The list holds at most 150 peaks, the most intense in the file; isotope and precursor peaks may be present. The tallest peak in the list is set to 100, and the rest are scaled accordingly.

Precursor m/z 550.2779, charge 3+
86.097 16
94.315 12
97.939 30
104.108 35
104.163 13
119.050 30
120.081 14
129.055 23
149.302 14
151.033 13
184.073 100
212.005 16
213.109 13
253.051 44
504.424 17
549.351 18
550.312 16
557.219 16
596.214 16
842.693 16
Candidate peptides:
1) HGGDIRLQFAEYSR [60%]
Peak assignments: 213.109 (y3^2) | 184.073 (b4^2) | 86.097 (imm(L/I)) | 120.081 (imm(F))

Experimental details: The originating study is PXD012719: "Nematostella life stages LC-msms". The sample was obtained from Nematostella vectensis. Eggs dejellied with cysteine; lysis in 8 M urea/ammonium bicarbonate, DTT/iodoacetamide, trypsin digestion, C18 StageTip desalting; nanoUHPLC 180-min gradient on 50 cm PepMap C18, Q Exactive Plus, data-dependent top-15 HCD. Protein cleavage by trypsin. Note that fragments of known charge are reported as if singly charged.